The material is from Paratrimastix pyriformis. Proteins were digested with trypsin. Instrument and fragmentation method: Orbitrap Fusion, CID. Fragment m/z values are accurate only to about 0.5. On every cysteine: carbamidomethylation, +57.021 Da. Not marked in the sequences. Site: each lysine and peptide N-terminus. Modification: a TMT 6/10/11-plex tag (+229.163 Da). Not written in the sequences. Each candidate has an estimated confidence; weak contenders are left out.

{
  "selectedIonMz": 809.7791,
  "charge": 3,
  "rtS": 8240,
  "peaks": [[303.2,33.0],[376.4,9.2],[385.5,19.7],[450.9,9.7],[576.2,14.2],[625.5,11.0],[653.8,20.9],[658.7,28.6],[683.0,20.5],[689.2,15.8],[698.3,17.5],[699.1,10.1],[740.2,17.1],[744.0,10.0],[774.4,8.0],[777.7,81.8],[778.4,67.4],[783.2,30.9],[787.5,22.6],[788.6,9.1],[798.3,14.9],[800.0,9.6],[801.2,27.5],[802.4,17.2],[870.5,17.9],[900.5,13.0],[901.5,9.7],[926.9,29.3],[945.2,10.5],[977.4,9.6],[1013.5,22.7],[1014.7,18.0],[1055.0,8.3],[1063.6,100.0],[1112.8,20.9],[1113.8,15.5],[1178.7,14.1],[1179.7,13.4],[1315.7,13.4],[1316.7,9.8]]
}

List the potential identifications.
SNAITALLVHDNFLITGDQR - 99%

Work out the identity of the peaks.
- y2, 303.2
- b7 2+, 450.9
- y5, 576.2
- b10 2+, 625.5
- y11 2+, 658.7
- b11 2+, 683.0
- b12 2+, 740.2
- b6, 787.5
- b6 isotope, 788.6
- y7, 802.4
- b7, 900.5
- b7 isotope, 901.5
- b15 2+, 926.9
- b16 2+, 977.4
- b8, 1013.5
- b8 isotope, 1014.7
- y9, 1063.6
- b9, 1112.8
- b9 isotope, 1113.8
- y10, 1178.7
- y11, 1315.7
- y11 isotope, 1316.7

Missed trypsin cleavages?
It has none.

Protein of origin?
Cilia- and flagella-associated protein 251 (PAPYR_10150, A0ABQ8U6I6), residues 332 to 351.

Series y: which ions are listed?
y2, y5, y7, y9, y10 and y11.